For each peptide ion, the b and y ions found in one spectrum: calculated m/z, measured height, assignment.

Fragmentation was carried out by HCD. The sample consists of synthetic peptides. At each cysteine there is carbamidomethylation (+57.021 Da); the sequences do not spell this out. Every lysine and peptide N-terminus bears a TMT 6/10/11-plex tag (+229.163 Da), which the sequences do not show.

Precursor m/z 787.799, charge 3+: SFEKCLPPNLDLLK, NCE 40
317.202 (13) b1
376.276 (63) y1
464.271 (8) b2
475.789 (18) b4++
489.360 (37) y2
521.329 (4) y7++
555.805 (100) b5++
569.855 (24) y8++
593.313 (17) b3
602.444 (49) y3
612.347 (55) b6++
660.873 (11) b7++
709.399 (1) b8++
717.471 (30) y4
766.421 (11) b9++
822.963 (2) b10++
830.555 (17) y5
880.476 (17) b11++
885.042 (1) y11++
937.018 (2) b12++
944.598 (15) y6
949.563 (3) y12++
950.571 (14) b4
993.560 (1) b13++
1041.651 (36) y7
1110.602 (22) b5
1138.703 (43) y8
1223.686 (14) b6
1251.787 (2) y9
1411.818 (1) y10
1417.791 (2) b8

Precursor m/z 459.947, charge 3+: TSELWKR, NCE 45
175.119 (100) y1
266.692 (2) y2++
331.218 (22) b1
359.732 (2) y3++
416.274 (8) y4++
418.250 (31) b2
524.311 (5) y6++
532.377 (2) y2
547.292 (80) b3
660.377 (24) b4
846.456 (4) b5

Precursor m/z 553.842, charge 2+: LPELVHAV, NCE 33
189.123 (4) y2
326.182 (36) y3
343.254 (19) b1
425.251 (2) y4
459.784 (75) b6++
495.303 (30) b7++
538.335 (1) y5
569.350 (15) b3
682.434 (44) b4
764.430 (3) y7
781.502 (100) b5
918.561 (2) b6

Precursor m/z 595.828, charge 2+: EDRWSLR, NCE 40
175.119 (100) y1
288.203 (8) y2
359.213 (33) b1
375.235 (5) y3
408.714 (4) b4++
416.725 (16) y6++
452.230 (9) b5++
474.240 (47) b2
508.772 (13) b6++
561.314 (21) y4
630.341 (9) b3
717.415 (20) y5
816.420 (8) b4
832.442 (5) y6

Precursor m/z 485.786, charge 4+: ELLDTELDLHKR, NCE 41
175.119 (24) y1
335.222 (9) y3++
359.213 (88) b1
391.764 (54) y4++
449.277 (31) y5++
472.297 (100) b2
505.819 (40) y6++
570.340 (19) y7++
585.381 (27) b3
620.864 (20) y8++
678.378 (12) y9++
700.408 (39) b4
782.520 (2) y4
801.456 (5) b5

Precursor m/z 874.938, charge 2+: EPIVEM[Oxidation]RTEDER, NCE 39
175.119 (25) y1
304.162 (100) y2
359.213 (49) b1
419.188 (7) y3
456.266 (5) b2
548.231 (3) y4
569.350 (8) b3
649.279 (4) y5
668.418 (8) b4
695.835 (3) y11++
723.361 (2) b10++
787.882 (1) b11++
797.461 (11) b5
805.380 (1) y6
1445.714 (3) b10

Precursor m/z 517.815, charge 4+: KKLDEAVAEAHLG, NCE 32
189.123 (10) y2
294.218 (1) b1++
326.182 (6) y3
391.604 (29) b4+++
397.219 (4) y4
434.618 (8) b5+++
458.297 (14) b6+++
491.320 (28) b7+++
514.999 (45) b8+++
558.013 (100) b9+++
581.692 (74) b10+++
586.902 (6) b4++
597.299 (2) y6
627.378 (5) b11+++
651.423 (3) b5++
686.942 (8) b6++
736.476 (10) b7++
771.995 (9) b8++
836.516 (24) b9++
872.035 (14) b10++

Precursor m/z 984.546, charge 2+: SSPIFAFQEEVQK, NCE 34
317.202 (51) b1
376.276 (64) y1
404.234 (100) b2
501.287 (5) b3
504.334 (68) y2
603.403 (42) y3
614.371 (58) b4
732.445 (33) y4
761.440 (54) b5
782.932 (6) y11++
826.448 (3) y12++
832.477 (53) b6
861.488 (28) y5
979.545 (27) b7
989.547 (30) y6
1107.604 (15) b8
1136.615 (38) y7
1207.652 (33) y8
1236.646 (13) b9
1354.720 (21) y9
1365.689 (16) b10
1464.757 (7) b11
1467.804 (3) y10
1564.857 (17) y11
1592.816 (4) b12
1651.889 (3) y12

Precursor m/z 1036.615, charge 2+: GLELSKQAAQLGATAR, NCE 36
175.119 (69) y1
246.156 (17) y2
287.192 (31) b1
347.204 (13) y3
400.276 (34) b2
418.241 (9) y4
475.262 (37) y5
529.318 (100) b3
588.346 (32) y6
642.402 (38) b4
643.398 (25) b8++
672.401 (14) y11++
678.916 (19) b9++
715.917 (26) y12++
716.405 (33) y7
729.434 (28) b5
742.945 (58) b10++
772.460 (60) y13++
787.442 (37) y8
799.488 (45) b11++
827.998 (50) b12++
836.981 (19) y14++
858.479 (40) y9
863.517 (47) b13++
893.523 (17) y15++
914.041 (34) b14++
949.559 (26) b15++
986.538 (52) y10
1086.692 (25) b6
1214.751 (35) b7
1285.788 (33) b8
1343.796 (26) y11
1356.825 (19) b9
1430.828 (50) y12
1484.884 (28) b10
1543.912 (36) y13
1597.968 (10) b11
1654.989 (7) b12
1672.954 (18) y14
1726.026 (7) b13
1786.038 (4) y15
1827.074 (5) b14
1898.111 (21) b15

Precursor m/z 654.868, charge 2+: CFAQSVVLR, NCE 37
175.119 (100) y1
288.203 (11) y2
387.271 (7) y3
390.201 (46) b1
486.340 (6) y4
537.269 (29) b2
573.372 (12) y5
608.306 (38) b3
701.430 (11) y6
736.365 (42) b4
772.468 (22) y7
823.397 (72) b5
919.536 (34) y8
922.465 (50) b6
1021.534 (28) b7
1134.618 (17) b8

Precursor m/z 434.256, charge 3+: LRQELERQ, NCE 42
147.076 (18) y1
250.181 (28) b2++
303.178 (27) y2
314.211 (12) b3++
343.254 (39) b1
378.732 (100) b4++
432.220 (32) y3
435.274 (22) b5++
499.355 (17) b2
499.795 (35) b6++
545.304 (34) y4
674.347 (33) y5
802.405 (8) y6

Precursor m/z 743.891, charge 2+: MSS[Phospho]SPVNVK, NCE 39
361.211 (37) b1
376.276 (100) y1
448.243 (14) b2
475.344 (20) y2
589.387 (25) y3
688.456 (4) y4
785.508 (18) y5
872.540 (8) y6

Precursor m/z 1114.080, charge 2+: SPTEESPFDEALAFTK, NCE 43
317.202 (100) b1
376.276 (68) y1
414.255 (4) b2
477.323 (63) y2
515.303 (21) b3
624.392 (56) y3
644.345 (58) b4
695.429 (50) y4
773.388 (62) b5
808.513 (21) y5
860.420 (51) b6
879.550 (18) y6
1008.593 (17) y7
1104.541 (6) b8
1123.620 (6) y8
1219.568 (26) b9
1348.611 (15) b10
1367.741 (13) y10
1419.648 (12) b11
1532.732 (4) b12
1583.815 (3) y12
1603.769 (3) b13

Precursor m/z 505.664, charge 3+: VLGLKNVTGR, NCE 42
175.119 (67) y1
232.140 (14) y2
329.239 (69) b1
333.188 (15) y3
432.257 (12) y4
442.323 (22) b2
452.282 (6) y6++
485.347 (65) b5++
499.344 (53) b3
508.824 (4) y7++
537.335 (36) y8++
542.368 (100) b6++
546.299 (17) y5
591.902 (21) b7++
593.877 (74) y9++
612.428 (19) b4
642.426 (14) b8++
670.937 (26) b9++
903.557 (7) y6
1073.663 (5) y8
1186.747 (10) y9